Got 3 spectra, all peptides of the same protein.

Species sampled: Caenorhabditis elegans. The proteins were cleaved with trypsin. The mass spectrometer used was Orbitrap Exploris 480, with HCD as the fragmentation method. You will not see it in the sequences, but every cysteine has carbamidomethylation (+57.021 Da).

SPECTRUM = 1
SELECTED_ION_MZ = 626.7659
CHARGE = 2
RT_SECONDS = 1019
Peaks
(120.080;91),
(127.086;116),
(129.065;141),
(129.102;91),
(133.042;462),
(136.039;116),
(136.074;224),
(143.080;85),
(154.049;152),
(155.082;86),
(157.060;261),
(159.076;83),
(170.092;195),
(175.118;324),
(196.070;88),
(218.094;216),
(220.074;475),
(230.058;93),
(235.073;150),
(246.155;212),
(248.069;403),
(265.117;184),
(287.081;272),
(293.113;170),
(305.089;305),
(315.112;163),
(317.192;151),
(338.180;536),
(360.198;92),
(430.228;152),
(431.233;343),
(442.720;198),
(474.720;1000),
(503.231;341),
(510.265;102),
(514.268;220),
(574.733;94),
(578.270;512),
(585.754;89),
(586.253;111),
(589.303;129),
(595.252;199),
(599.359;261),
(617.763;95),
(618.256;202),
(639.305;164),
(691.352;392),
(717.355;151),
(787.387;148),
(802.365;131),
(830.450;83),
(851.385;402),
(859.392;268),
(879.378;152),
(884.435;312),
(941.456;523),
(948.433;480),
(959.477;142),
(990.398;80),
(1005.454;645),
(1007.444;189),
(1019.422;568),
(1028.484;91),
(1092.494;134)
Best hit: CSGPCLM[+15.9949]NAAR - near certain
Labelled peaks:
mz,ion
175.118,y1
246.155,y2
317.192,y3
431.233,y4
578.270,y5
691.352,y6
851.385,y7
948.433,y8
474.720,y8^2+
1005.454,y9
503.231,y9^2+
1092.494,y10
248.069,b2
305.089,b3
514.268,y5-CH4SO
787.387,y7-CH4SO
884.435,y8-CH4SO
442.720,y8-CH4SO^2+
941.456,y9-CH4SO
1028.484,y10-CH4SO
230.058,b2-H2O
287.081,b3-H2O
133.042,a1
220.074,a2
617.763,prec-H2O^2+
127.086,internal-GP-CO
143.080,internal-AA
155.082,internal-GP
315.112,internal-GPC

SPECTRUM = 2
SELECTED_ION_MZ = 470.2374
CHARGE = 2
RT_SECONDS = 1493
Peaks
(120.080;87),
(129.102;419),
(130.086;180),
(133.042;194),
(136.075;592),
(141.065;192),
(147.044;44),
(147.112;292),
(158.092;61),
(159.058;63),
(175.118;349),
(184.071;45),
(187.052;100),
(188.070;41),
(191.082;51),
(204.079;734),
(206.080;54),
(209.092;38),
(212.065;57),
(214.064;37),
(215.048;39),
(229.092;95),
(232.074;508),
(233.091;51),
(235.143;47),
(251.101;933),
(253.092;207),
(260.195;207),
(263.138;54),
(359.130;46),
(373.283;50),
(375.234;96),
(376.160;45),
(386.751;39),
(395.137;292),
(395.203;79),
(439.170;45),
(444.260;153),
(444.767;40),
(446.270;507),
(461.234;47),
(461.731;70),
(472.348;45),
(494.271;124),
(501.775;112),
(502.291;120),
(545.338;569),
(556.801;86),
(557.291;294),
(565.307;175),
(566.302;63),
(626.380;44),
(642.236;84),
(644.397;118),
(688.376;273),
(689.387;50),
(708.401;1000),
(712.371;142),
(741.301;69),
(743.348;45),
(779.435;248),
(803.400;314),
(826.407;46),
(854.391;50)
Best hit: CAYVASLR - near certain
Labelled peaks:
mz,ion
175.118,y1
375.234,y3
446.270,y4
545.338,y5
708.401,y6
779.435,y7
232.074,b2
395.137,b3
158.092,y1-NH3
214.064,b2-H2O
133.042,a1
204.079,a2
461.234,prec-H2O^2+
235.143,internal-YV-CO
263.138,internal-YV
136.075,imm Y

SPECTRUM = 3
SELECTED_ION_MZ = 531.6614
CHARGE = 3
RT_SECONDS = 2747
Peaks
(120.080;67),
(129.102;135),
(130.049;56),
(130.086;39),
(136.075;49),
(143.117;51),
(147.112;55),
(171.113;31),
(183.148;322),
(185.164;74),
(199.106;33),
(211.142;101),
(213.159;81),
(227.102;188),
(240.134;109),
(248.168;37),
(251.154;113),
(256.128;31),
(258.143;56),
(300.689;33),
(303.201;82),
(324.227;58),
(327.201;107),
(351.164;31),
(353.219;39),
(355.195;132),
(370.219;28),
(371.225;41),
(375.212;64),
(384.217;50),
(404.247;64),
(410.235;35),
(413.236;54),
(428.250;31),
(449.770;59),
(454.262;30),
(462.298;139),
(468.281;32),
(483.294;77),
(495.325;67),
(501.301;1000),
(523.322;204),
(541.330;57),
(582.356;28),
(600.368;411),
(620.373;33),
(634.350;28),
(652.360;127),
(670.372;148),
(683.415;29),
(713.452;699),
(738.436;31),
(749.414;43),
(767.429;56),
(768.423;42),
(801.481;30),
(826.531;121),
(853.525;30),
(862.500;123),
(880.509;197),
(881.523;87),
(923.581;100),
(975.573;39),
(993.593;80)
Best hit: EKLGIEPIIVPTGVK - near certain
Labelled peaks:
mz,ion
147.112,y1
303.201,y3
404.247,y4
501.301,y5
251.154,y5^2+
600.368,y6
300.689,y6^2+
713.452,y7
826.531,y8
923.581,y9
462.298,y9^2+
258.143,b2
371.225,b3
428.250,b4
541.330,b5
670.372,b6
767.429,b7
384.217,b7^2+
880.509,b8
993.593,b9
129.102,y1-H2O
130.086,y1-NH3
483.294,y5-H2O
582.356,y6-H2O
240.134,b2-H2O
353.219,b3-H2O
410.235,b4-H2O
523.322,b5-H2O
652.360,b6-H2O
749.414,b7-H2O
375.212,b7-H2O^2+
862.500,b8-H2O
975.573,b9-H2O
143.117,internal-LG-CO
171.113,internal-LG
183.148,internal-PI-CO
185.164,internal-IV-CO
199.106,internal-PT
211.142,internal-PI
213.159,internal-IV
227.102,internal-EP
256.128,internal-PTG
324.227,internal-PII
355.195,internal-VPTG
413.236,internal-LGIE

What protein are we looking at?
Phosphoacetylglucosamine mutase (pgm-3, Q19680).

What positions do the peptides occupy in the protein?
CAYVASLR (51-58), CSGPCLMNAAR (140-150), EKLGIEPIIVPTGVK (360-374).

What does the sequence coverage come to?
34 out of 550 residues (6%).